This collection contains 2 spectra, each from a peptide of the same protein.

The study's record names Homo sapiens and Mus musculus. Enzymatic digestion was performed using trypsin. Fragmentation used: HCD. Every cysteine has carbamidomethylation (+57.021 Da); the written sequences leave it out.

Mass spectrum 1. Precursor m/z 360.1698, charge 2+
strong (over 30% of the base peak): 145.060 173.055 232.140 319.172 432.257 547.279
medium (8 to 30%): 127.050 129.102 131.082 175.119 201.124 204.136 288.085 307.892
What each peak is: 145.060 a2 | 173.055 b2 | 175.119 y1 | 201.124 internal-LS | 232.140 y2 | 288.085 b3 | 319.172 y3 | 432.257 y4 | 547.279 y5
Shortlist:
1. DGDLSGR [99%]

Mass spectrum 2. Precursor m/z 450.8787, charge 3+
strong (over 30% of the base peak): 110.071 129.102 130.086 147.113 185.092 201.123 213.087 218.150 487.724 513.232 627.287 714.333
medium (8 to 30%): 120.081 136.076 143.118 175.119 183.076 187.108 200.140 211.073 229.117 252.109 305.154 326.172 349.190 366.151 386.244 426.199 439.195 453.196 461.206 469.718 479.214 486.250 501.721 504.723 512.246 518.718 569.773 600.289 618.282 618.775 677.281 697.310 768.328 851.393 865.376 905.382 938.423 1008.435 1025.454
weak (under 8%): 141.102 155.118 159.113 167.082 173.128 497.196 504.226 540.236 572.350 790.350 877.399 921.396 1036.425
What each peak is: 110.071 H immonium | 129.102 y1-18 | 130.086 y1-17 | 147.113 y1 | 185.092 a2 | 200.140 y2-18 | 201.123 y2-17 | 213.087 b2 | 218.150 y2 | 229.117 internal-DL | 252.109 internal-HN | 326.172 b3 | 349.190 y3 | 366.151 internal-HNN | 426.199 y7^2 | 461.206 y8-17^2 | 469.718 y8^2 | 486.250 y4 | 501.721 b9^2 | 504.226 y9-18^2 | 504.723 y9-17^2 | 513.232 y9^2 | 569.773 y10^2 | 600.289 y5 | 618.282 y11-18^2 | 618.775 y11-17^2 | 627.287 y11^2 | 697.310 y6-17 | 714.333 y6 | 851.393 y7 | 865.376 b8 | 921.396 y8-17 | 938.423 y8 | 1008.435 y9-17 | 1025.454 y9
Shortlist:
1. PDLSSHNNHMAK [99%]

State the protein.
Creatine kinase B-type (Ckb, Q04447, Mus musculus).

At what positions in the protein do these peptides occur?
PDLSSHNNHMAK (21-32), DGDLSGR (166-172).

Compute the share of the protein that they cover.
Coverage = 19/381 residues = 5%.